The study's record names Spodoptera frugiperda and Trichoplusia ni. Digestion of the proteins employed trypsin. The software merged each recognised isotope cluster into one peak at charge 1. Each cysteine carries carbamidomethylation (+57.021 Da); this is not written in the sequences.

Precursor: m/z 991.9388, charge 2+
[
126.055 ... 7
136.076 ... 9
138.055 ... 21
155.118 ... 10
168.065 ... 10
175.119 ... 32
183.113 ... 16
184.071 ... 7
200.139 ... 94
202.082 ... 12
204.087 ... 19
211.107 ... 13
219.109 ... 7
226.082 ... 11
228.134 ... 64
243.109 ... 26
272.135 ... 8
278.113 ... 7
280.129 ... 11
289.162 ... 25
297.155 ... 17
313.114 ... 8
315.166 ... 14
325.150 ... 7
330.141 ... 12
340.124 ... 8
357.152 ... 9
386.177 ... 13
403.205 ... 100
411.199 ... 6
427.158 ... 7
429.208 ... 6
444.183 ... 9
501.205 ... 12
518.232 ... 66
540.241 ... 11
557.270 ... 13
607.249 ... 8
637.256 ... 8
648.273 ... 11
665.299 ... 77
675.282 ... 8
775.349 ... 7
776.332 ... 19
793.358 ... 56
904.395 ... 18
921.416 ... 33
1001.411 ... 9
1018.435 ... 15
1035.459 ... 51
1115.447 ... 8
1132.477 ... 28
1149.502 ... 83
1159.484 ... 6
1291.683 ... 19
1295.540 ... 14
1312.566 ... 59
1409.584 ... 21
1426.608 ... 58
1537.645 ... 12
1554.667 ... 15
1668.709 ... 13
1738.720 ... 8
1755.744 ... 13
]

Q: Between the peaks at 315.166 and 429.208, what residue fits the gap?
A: Gap: 114.042 | Match: asparagine (N) | Residue mass: 114.043

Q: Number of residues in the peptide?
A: Residue count: 16.

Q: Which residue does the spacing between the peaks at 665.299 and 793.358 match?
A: For a gap of 128.059, the match is glutamine (Q), with residue mass 128.059.

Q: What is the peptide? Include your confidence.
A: NLSNQNYNNQQFDNNR
Reliability: 0.99

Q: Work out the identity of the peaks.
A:
ion	m/z
y1	175.119
y2	289.162
y3	403.205
y4	518.232
y5	665.299
y6	793.358
y7	921.416
y8	1035.459
y9	1149.502
y10	1312.566
y11	1426.608
y12	1554.667
y13	1668.709
y14	1755.744
b2	228.134
b3	315.166
b4	429.208
b5	557.270
y2-NH3	272.135
y3-NH3	386.177
y4-NH3	501.205
y5-NH3	648.273
y6-H2O	775.349
y6-NH3	776.332
y7-NH3	904.395
y8-NH3	1018.435
y9-NH3	1132.477
y10-NH3	1295.540
y11-NH3	1409.584
y12-NH3	1537.645
y14-NH3	1738.720
b2-NH3	211.107
b3-H2O	297.155
b4-H2O	411.199
b5-NH3	540.241
a2	200.139
SN-H2O internal	184.071
SN internal	202.082
NQ internal	243.109
NY internal	278.113
SNQ internal	330.141
NQN internal	357.152
SNQN internal	444.183
imm Y	136.076